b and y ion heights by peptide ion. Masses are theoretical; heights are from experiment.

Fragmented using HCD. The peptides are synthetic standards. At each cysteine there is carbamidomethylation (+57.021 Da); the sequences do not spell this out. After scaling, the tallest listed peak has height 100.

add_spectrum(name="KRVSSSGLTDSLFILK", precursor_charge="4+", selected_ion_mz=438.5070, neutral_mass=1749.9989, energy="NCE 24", ms2=[
    (147.113, 17, "y1"),
    (260.197, 32, "y2"),
    (260.678, 13, "y4^2"),
    (317.220, 4, "y5^2"),
    (323.188, 1, "b6^2"),
    (351.698, 19, "b7^2"),
    (360.736, 2, "y6^2"),
    (373.281, 25, "y3"),
    (408.240, 30, "b8^2"),
    (458.764, 12, "b9^2"),
    (516.278, 47, "b10^2"),
    (520.349, 100, "y4"),
    (559.794, 60, "b11^2"),
    (616.336, 15, "b12^2"),
    (633.433, 15, "y5"),
    (645.368, 2, "b6"),
    (689.870, 6, "b13^2"),
    (702.389, 7, "b7"),
    (720.465, 21, "y6"),
    (746.412, 2, "b14^2"),
    (815.473, 5, "b8"),
    (835.492, 13, "y7")
])

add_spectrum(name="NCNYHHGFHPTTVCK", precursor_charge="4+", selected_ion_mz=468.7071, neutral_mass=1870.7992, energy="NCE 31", ms2=[
    (136.075, 11, "imm. Y"),
    (147.113, 17, "y1"),
    (275.081, 14, "b2"),
    (307.143, 33, "y2"),
    (353.184, 100, "y6^2"),
    (395.194, 10, "y10^3"),
    (406.212, 6, "y3"),
    (421.713, 2, "y7^2"),
    (440.880, 11, "y11^3"),
    (495.235, 19, "y12^3"),
    (507.260, 33, "y4"),
    (523.758, 10, "y9^2"),
    (533.249, 15, "y13^3"),
    (586.593, 19, "y14^3"),
    (592.287, 25, "y10^2"),
    (608.307, 27, "y5"),
    (660.817, 3, "y11^2"),
    (705.360, 40, "y6")
])

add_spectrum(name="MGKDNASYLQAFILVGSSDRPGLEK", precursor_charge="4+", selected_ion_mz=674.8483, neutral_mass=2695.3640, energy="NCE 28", ms2=[
    (147.113, 5, "y1"),
    (189.069, 1, "b2"),
    (276.155, 2, "y2"),
    (352.655, 3, "b7^2"),
    (432.191, 2, "b4"),
    (434.187, 10, "b8^2"),
    (490.729, 10, "b9^2"),
    (494.757, 3, "y9^2"),
    (506.616, 3, "y14^3"),
    (523.267, 30, "y10^2"),
    (543.314, 5, "y5"),
    (546.234, 10, "b5"),
    (554.758, 18, "b10^2"),
    (572.801, 46, "y11^2"),
    (572.981, 4, "y16^3"),
    (590.277, 15, "b11^2"),
    (610.676, 6, "y17^3"),
    (617.271, 11, "b6"),
    (629.344, 76, "y12^2"),
    (663.811, 8, "b12^2"),
    (685.886, 61, "y13^2"),
    (699.415, 7, "y6"),
    (704.303, 19, "b7"),
    (720.353, 3, "b13^2"),
    (759.420, 88, "y14^2"),
    (794.938, 100, "y15^2"),
    (814.442, 4, "y7"),
    (855.782, 5, "y24^3"),
    (858.968, 80, "y16^2"),
    (867.367, 45, "b8"),
    (901.474, 4, "y8"),
    (915.510, 18, "y17^2"),
    (980.451, 16, "b9"),
    (988.506, 6, "y9"),
    (997.041, 4, "y18^2"),
    (1040.557, 3, "y19^2"),
    (1045.527, 28, "y10"),
    (1108.509, 3, "b10"),
    (1144.596, 12, "y11"),
    (1179.546, 5, "b11"),
    (1257.680, 8, "y12"),
    (1370.764, 2, "y13")
])

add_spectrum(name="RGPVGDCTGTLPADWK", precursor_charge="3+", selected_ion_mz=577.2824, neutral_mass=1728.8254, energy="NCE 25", ms2=[
    (147.113, 3, "y1"),
    (291.653, 3, "b6^2"),
    (308.658, 21, "y5^2"),
    (333.192, 17, "y2"),
    (365.200, 5, "y6^2"),
    (410.251, 12, "b4"),
    (422.193, 5, "b8^2"),
    (448.219, 1, "y3"),
    (450.703, 3, "b9^2"),
    (467.272, 4, "b5"),
    (494.759, 1, "y9^2"),
    (501.227, 11, "b10^2"),
    (519.256, 1, "y4"),
    (557.769, 4, "b11^2"),
    (574.774, 1, "y10^2"),
    (582.299, 17, "b6"),
    (616.309, 100, "y5"),
    (729.393, 14, "y6"),
    (742.330, 17, "b7"),
    (830.441, 11, "y7"),
    (843.378, 9, "b8"),
    (887.462, 24, "y8"),
    (900.399, 8, "b9"),
    (988.510, 7, "y9"),
    (1001.447, 15, "b10"),
    (1114.531, 7, "b11")
])

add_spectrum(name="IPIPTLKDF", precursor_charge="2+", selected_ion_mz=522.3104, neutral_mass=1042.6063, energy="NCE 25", ms2=[
    (166.086, 3, "y1"),
    (211.144, 55, "b2"),
    (281.113, 6, "y2"),
    (324.228, 26, "b3"),
    (360.700, 13, "y6^2"),
    (382.257, 1, "b7^2"),
    (409.208, 3, "y3"),
    (417.242, 9, "y7^2"),
    (421.281, 1, "b4"),
    (439.771, 8, "b8^2"),
    (465.768, 47, "y8^2"),
    (623.340, 3, "y5"),
    (635.413, 1, "b6"),
    (720.393, 100, "y6"),
    (763.508, 4, "b7"),
    (833.477, 15, "y7"),
    (878.535, 2, "b8"),
    (930.529, 11, "y8")
])

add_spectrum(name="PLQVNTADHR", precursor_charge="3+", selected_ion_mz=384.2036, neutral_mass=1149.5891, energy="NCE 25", ms2=[
    (156.593, 8, "y2^2"),
    (175.119, 23, "y1"),
    (211.144, 20, "b2"),
    (214.106, 4, "y3^2"),
    (249.625, 11, "y4^2"),
    (300.148, 11, "y5^2"),
    (312.178, 100, "y2"),
    (339.203, 45, "b3"),
    (357.170, 10, "y6^2"),
    (406.704, 10, "y7^2"),
    (427.205, 59, "y3"),
    (438.271, 21, "b4"),
    (470.733, 17, "y8^2"),
    (498.242, 38, "y4"),
    (527.275, 23, "y9^2"),
    (552.314, 20, "b5"),
    (599.290, 24, "y5"),
    (653.362, 7, "b6"),
    (713.333, 20, "y6"),
    (812.401, 16, "y7")
])

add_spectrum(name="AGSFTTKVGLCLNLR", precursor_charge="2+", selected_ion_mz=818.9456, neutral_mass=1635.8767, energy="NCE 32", ms2=[
    (129.066, 2, "b2"),
    (175.119, 21, "y1"),
    (216.098, 9, "b3"),
    (363.166, 4, "b4"),
    (402.246, 4, "y3"),
    (464.214, 3, "b5"),
    (536.818, 8, "y9^2"),
    (587.342, 5, "y10^2"),
    (637.866, 6, "y11^2"),
    (675.348, 15, "b13^2"),
    (675.361, 15, "y5"),
    (711.400, 9, "y12^2"),
    (783.427, 5, "y14^2"),
    (788.445, 10, "y6"),
    (792.425, 16, "b8"),
    (845.466, 100, "y7"),
    (849.446, 6, "b9"),
    (944.535, 82, "y8"),
    (962.531, 4, "b10"),
    (1072.630, 33, "y9"),
    (1173.677, 27, "y10"),
    (1274.725, 19, "y11")
])

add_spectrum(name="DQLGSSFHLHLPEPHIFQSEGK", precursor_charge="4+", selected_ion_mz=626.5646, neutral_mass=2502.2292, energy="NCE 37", ms2=[
    (147.113, 17, "y1"),
    (204.134, 36, "y2"),
    (244.093, 100, "b2"),
    (333.177, 5, "y3"),
    (357.177, 4, "b3"),
    (391.196, 2, "y10^3"),
    (420.209, 17, "y4"),
    (473.243, 23, "y8^2"),
    (521.769, 48, "y9^2"),
    (548.267, 10, "y5"),
    (590.309, 4, "y15^3"),
    (618.312, 2, "b11^2"),
    (634.817, 10, "y11^2"),
    (639.332, 2, "y16^3"),
    (668.343, 2, "y17^3"),
    (691.359, 7, "y12^2"),
    (695.336, 49, "y6"),
    (695.350, 49, "b18^3"),
    (697.353, 6, "y18^3"),
    (716.360, 8, "y19^3"),
    (724.360, 2, "b19^3"),
    (754.055, 2, "y20^3"),
    (759.889, 4, "y13^2"),
    (767.375, 7, "b20^3"),
    (808.420, 40, "y7"),
    (816.431, 4, "y14^2"),
    (884.960, 3, "y15^2"),
    (945.479, 11, "y8"),
    (1002.010, 2, "y17^2"),
    (1042.521, 26, "b18^2"),
    (1042.532, 26, "y9"),
    (1045.526, 2, "y18^2"),
    (1074.037, 2, "y19^2"),
    (1122.533, 2, "b10"),
    (1171.574, 2, "y10"),
    (1235.617, 2, "b11"),
    (1268.627, 19, "y11")
])

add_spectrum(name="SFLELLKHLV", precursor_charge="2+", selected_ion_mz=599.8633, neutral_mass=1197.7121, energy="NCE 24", ms2=[
    (118.086, 28, "y1"),
    (231.170, 27, "y2"),
    (235.108, 45, "b2"),
    (482.813, 23, "y8^2"),
    (484.782, 30, "b8^2"),
    (541.324, 100, "b9^2"),
    (722.492, 40, "y6"),
    (851.535, 53, "y7"),
    (964.619, 30, "y8"),
    (968.556, 27, "b8")
])

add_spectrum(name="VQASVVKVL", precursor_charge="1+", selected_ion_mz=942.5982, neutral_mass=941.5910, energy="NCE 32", ms2=[
    (228.134, 69, "b2"),
    (299.171, 50, "b3"),
    (359.265, 53, "y3"),
    (386.203, 65, "b4"),
    (458.334, 31, "y4"),
    (485.272, 84, "b5"),
    (584.340, 35, "b6"),
    (712.435, 26, "b7"),
    (715.471, 6, "y7"),
    (811.504, 100, "b8")
])

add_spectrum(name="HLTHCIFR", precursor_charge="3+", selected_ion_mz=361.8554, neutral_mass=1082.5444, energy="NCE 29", ms2=[
    (175.119, 40, "y1"),
    (245.132, 13, "b4^2"),
    (251.150, 59, "b2"),
    (298.155, 3, "y4^2"),
    (322.187, 63, "y2"),
    (325.147, 12, "b5^2"),
    (352.198, 24, "b3"),
    (366.684, 34, "y5^2"),
    (417.208, 12, "y6^2"),
    (435.271, 55, "y3"),
    (473.750, 5, "y7^2"),
    (489.257, 11, "b4"),
    (595.302, 100, "y4"),
    (649.287, 2, "b5"),
    (732.361, 12, "y5"),
    (833.409, 4, "y6")
])

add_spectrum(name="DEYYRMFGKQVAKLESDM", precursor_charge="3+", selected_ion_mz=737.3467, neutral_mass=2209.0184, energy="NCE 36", ms2=[
    (150.058, 100, "y1"),
    (245.077, 85, "b2"),
    (265.085, 40, "y2"),
    (352.117, 15, "y3"),
    (364.156, 4, "b5^2"),
    (408.140, 20, "b3"),
    (481.160, 4, "y4"),
    (571.203, 2, "b4"),
    (574.803, 4, "y10^2"),
    (594.244, 8, "y5"),
    (595.769, 3, "b9^2"),
    (603.313, 2, "y11^2"),
    (659.798, 55, "b10^2"),
    (709.332, 14, "b11^2"),
    (722.339, 23, "y6"),
    (727.305, 26, "b5"),
    (742.368, 3, "y13^2"),
    (744.851, 9, "b12^2"),
    (793.376, 36, "y7"),
    (808.898, 10, "b13^2"),
    (820.418, 3, "y14^2"),
    (858.345, 16, "b6"),
    (865.440, 11, "b14^2"),
    (892.444, 23, "y8"),
    (901.950, 7, "y15^2"),
    (929.961, 9, "b15^2"),
    (973.477, 5, "b16^2"),
    (983.482, 9, "y16^2"),
    (1005.413, 23, "b7"),
    (1020.503, 7, "y9"),
    (1030.991, 10, "b17^2"),
    (1062.435, 25, "b8"),
    (1190.530, 34, "b9"),
    (1318.589, 2, "b10")
])